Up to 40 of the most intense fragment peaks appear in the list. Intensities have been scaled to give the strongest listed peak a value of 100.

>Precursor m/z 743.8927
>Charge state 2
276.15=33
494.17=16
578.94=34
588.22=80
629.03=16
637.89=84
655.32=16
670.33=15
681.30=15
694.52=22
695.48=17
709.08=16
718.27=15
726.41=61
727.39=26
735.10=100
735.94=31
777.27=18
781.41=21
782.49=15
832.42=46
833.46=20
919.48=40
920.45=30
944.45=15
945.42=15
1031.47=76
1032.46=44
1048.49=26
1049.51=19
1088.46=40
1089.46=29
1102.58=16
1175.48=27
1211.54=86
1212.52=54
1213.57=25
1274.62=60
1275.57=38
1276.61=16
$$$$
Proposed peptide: VIGEGSYSTVYLAK
Certainty: 99%
Close rivals: none in contention
Mods: none | Elemental formula: C68H107N15O22 | Monoisotopic mass: 1485.7715 Da | Backbone bonds with an ion: 6 of 13 | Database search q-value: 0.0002
Ion assignments: 494.17 = y4, 629.03 = y12-H2O(2+), 637.89 = y12(2+), 694.52 = y6 or y13(2+), 735.10 = p-H2O(2+), 781.41 = y7, 944.45 = y8, 1031.47 = y9, 1032.46 = y9 iso1, 1088.46 = y10, 1089.46 = y10 iso1, 1274.62 = y12, 1275.57 = y12 iso1

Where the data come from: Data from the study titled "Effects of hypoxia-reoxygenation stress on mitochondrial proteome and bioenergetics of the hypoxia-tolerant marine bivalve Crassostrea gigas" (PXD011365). The sample analysed here came from Magallana gigas. The sample: material: gill mitochondria; extract: phosphoprotein-enriched mitochondrial proteins. Enzyme: trypsin. Expect fragment mass errors of up to 0.5 m/z.